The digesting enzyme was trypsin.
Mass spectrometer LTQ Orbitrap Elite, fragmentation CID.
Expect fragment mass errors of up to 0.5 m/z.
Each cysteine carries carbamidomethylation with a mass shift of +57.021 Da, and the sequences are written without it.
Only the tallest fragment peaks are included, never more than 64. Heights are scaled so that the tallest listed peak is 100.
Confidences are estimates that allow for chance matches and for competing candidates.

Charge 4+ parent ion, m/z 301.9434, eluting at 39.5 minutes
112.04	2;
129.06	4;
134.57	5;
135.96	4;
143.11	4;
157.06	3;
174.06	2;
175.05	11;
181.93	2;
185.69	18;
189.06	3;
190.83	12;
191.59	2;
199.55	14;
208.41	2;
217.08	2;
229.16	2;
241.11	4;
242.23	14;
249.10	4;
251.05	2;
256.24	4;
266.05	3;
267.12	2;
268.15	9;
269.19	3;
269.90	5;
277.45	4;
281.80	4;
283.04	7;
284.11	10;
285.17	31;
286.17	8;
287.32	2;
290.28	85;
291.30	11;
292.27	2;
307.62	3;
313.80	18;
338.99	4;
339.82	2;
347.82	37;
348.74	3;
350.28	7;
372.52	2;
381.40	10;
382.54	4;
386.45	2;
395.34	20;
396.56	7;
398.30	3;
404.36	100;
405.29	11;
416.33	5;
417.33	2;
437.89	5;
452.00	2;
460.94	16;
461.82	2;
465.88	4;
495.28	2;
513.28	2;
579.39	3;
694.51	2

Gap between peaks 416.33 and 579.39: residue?
For a gap of 163.06, the match is tyrosine (Y), with residue mass 163.06.

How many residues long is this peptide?
It contains 9 residues.

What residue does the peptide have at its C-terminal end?
Arginine [R].

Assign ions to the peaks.
y1 +R 175.05
y3 +LK 416.33
y4 +Y 579.39
y4^2 290.28
y5 +D 694.51
y5^2 347.82
y6^2 +L 404.36
y7^2 +L 460.94
b2 +RK 285.17
b3^2 +L 199.55
b5^2 +LD 313.80
b2-NH3 268.15
a1 129.06
b6^2 or y6-H2O^2 395.34
imm. Y 135.96
y3+i 417.33

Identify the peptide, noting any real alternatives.
RKLLDYLKR
Match confidence: near certain, 99%

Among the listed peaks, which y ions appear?
y1, y3, y4, y5, y6 and y7.

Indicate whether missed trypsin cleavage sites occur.
Count: 3. Location: after R1, K2 and K8.

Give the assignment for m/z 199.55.
For m/z 199.55, the assignment is b3^2: the first 3 residues (RKL), charge 2+.

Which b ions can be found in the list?
b2, b3 and b5.